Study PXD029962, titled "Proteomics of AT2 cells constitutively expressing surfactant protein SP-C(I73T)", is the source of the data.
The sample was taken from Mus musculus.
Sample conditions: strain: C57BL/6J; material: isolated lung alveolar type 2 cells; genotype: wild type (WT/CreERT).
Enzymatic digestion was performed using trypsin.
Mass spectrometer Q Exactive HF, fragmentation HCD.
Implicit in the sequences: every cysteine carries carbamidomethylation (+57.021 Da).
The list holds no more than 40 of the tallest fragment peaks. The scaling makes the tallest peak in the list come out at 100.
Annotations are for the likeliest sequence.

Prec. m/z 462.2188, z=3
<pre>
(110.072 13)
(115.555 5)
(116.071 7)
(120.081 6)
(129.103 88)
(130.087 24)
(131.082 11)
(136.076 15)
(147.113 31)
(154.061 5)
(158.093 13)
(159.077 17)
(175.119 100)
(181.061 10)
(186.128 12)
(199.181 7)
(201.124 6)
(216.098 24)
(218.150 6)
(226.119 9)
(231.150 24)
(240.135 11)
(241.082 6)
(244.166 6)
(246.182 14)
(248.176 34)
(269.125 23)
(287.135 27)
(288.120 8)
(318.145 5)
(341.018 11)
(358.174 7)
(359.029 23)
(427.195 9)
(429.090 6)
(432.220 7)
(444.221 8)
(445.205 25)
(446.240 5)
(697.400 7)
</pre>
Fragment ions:
  147.113 y(1) +K
  246.182 y(2) +V
  241.082 b(2) +[Gln->pyro-Glu]-QE
  129.103 y(1)-H2O
  130.087 y(1)-NH3
  358.174 y(6)-NH3++
  110.072 Imm-H
Peptide: [Gln->pyro-Glu]-QEM[Oxidation]HKDLEEVK
Assignment confidence: 0.90
Not ruled out: none in contention
Mods: cyclisation to pyroglutamate on the N-terminus and oxidation on M3 | Chemical formula: C58H93N15O22S | Monoisotopic mass: 1383.6340 Da | Mass error: +0.4 ppm | Share of listed intensity explained: 27% | Backbone bonds with an ion: 3 of 10 | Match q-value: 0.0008 | Protein's organism: Bos taurus | Observed mass: 1383.635 Da